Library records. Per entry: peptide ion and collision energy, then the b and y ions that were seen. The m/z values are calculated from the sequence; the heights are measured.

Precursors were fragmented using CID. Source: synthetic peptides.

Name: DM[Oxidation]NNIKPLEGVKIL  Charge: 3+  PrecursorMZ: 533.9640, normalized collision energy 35
245.186 6 y(2)
263.070 11 b(2)
265.189 1 y(5)++
329.710 2 y(6)++
366.671 2 b(6)++
373.281 6 y(3)
377.113 3 b(3)
415.197 3 b(7)++
434.779 61 y(8)++
471.739 5 b(8)++
472.349 6 y(4)
491.155 17 b(4)
498.826 42 y(9)++
555.368 17 y(10)++
564.771 2 b(10)++
604.240 65 b(5)
612.390 12 y(11)++
614.306 2 b(11)++
658.413 22 y(6)
669.411 100 y(12)++
678.353 4 b(12)++
732.334 10 b(6)
734.895 28 b(13)++
771.497 5 y(7)
868.550 20 y(8)
942.471 2 b(8)
1227.604 3 b(11)

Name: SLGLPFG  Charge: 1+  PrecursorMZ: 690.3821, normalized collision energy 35
223.108 3 y(2)
258.145 3 b(3)
320.160 100 y(3)
371.229 4 b(4)
433.245 2 y(4)
468.282 3 b(5)
490.266 4 y(5)
615.350 11 b(6)

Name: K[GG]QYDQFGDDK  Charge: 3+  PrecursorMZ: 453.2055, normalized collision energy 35
147.113 2 y(1)
262.140 8 y(2)
267.637 1 b(3)++
291.132 19 y(5)++
325.151 13 b(4)++
355.161 9 y(6)++
371.204 13 b(2)
377.167 5 y(3)
389.180 41 b(5)++
412.675 3 y(7)++
434.188 100 y(4)
462.714 17 b(6)++
491.225 3 b(7)++
494.206 9 y(8)++
534.267 5 b(3)
548.738 8 b(8)++
558.236 4 y(9)++
581.257 54 y(5)
606.252 2 b(9)++
649.294 8 b(4)
709.315 3 y(6)
777.353 13 b(5)

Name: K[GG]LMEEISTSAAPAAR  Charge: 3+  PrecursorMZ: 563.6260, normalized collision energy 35
175.119 1 y(1)
207.627 6 y(4)++
243.145 4 y(5)++
278.664 1 y(6)++
317.193 2 y(3)
322.180 4 y(7)++
356.229 4 b(2)
373.181 8 b(5)++
414.246 100 y(4)
416.220 11 y(9)++
429.723 5 b(6)++
472.762 3 y(10)++
473.239 9 b(7)++
485.283 97 y(5)
487.270 5 b(3)
523.763 14 b(8)++
537.283 4 y(11)++
556.320 40 y(6)
567.279 1 b(9)++
602.798 73 b(10)++
616.312 4 b(4)
638.316 53 b(11)++
643.352 26 y(7)
667.324 3 y(13)++
686.842 1 b(12)++
722.361 2 b(13)++
723.867 3 y(14)++
744.400 15 y(8)
745.355 12 b(5)
757.880 2 b(14)++
831.432 4 y(9)
858.439 11 b(6)
945.471 7 b(7)
1046.519 3 b(8)
1073.559 1 y(11)
1275.625 2 b(11)

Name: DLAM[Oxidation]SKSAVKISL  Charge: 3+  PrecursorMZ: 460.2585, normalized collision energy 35
219.134 1 y(2)
229.118 16 b(2)
230.660 2 y(4)++
280.194 2 y(5)++
300.155 2 b(3)
315.713 2 y(6)++
332.218 8 y(3)
359.229 5 y(7)++
375.179 4 b(7)++
410.697 6 b(8)++
423.276 2 y(8)++
447.191 2 b(4)
466.792 4 y(9)++
534.223 1 b(5)
540.310 6 y(10)++
559.381 12 y(5)
575.829 100 y(11)++
624.337 7 b(12)++
630.419 4 y(6)
632.371 1 y(12)++
662.318 3 b(6)
717.451 7 y(7)
749.350 2 b(7)
820.387 1 b(8)

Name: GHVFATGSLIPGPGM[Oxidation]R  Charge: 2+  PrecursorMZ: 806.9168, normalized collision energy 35
294.156 3 b(3)
435.727 2 b(9)++
441.224 4 b(4)
476.229 3 y(4)
500.766 1 y(10)++
512.262 5 b(5)
533.250 4 y(5)
540.795 3 b(11)++
569.306 1 b(12)++
586.808 1 y(12)++
613.309 7 b(6)
630.303 92 y(6)
646.343 2 b(14)++
660.342 4 y(13)++
670.331 5 b(7)
709.877 1 y(14)++
719.861 1 b(15)++
743.387 32 y(7)
757.363 7 b(8)
778.406 8 y(15)++
856.471 4 y(8)
870.447 14 b(9)
943.503 10 y(9)
983.531 100 b(10)
1000.524 9 y(10)
1080.584 3 b(11)
1101.572 7 y(11)
1137.605 5 b(12)
1172.609 4 y(12)
1319.678 7 y(13)
1418.746 3 y(14)
1438.715 2 b(15)